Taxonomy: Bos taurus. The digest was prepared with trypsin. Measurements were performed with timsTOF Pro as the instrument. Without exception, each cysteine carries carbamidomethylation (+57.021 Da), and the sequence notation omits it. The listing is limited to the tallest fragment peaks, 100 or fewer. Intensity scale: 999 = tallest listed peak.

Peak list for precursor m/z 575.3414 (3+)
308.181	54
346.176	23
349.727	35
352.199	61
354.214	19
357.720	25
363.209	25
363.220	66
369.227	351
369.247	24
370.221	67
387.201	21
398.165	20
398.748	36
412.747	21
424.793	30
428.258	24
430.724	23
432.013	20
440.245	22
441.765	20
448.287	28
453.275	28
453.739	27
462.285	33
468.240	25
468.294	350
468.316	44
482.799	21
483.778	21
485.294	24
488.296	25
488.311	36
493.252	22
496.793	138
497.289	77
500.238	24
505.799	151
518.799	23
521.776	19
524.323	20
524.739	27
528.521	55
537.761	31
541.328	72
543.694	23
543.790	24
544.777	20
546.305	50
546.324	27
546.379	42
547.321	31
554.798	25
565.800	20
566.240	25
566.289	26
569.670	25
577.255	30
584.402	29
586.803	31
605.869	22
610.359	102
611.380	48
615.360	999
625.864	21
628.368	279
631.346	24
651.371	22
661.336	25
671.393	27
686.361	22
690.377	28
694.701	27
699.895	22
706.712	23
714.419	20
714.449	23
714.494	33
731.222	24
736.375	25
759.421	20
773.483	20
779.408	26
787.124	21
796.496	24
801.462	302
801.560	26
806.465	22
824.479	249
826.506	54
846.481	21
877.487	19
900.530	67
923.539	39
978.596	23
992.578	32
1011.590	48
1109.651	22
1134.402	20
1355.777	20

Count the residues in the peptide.
Residue count: 16.

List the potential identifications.
#1 KAEVLSPVVSVFVPPR (confident)

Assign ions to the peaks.
369.227 (y3), 468.294 (y4), 615.360 (y5), 308.181 (y5²⁺), 714.419 (y6), 357.720 (y6²⁺), 801.462 (y7), 900.530 (y8), 428.258 (b4), 541.328 (b5), 628.368 (b6), 363.209 (b7²⁺), 824.479 (b8), 412.747 (b8²⁺), 923.539 (b9), 462.285 (b9²⁺), 505.799 (b10²⁺), 1109.651 (b11), 1355.777 (b13), 352.199 (y3-NH3), 441.765 (y8-H2O²⁺), 610.359 (b6-H2O), 354.214 (b7-H2O²⁺), 806.465 (b8-H2O), 453.275 (b9-H2O²⁺), 992.578 (b10-H2O), 496.793 (b10-H2O²⁺), 497.289 (b10-NH3²⁺), 546.324 (b11-H2O²⁺), 796.496 (a8), 569.670 (parent-NH3³⁺)

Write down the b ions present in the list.
b4, b5, b6, b7, b8, b9, b10, b11 and b13.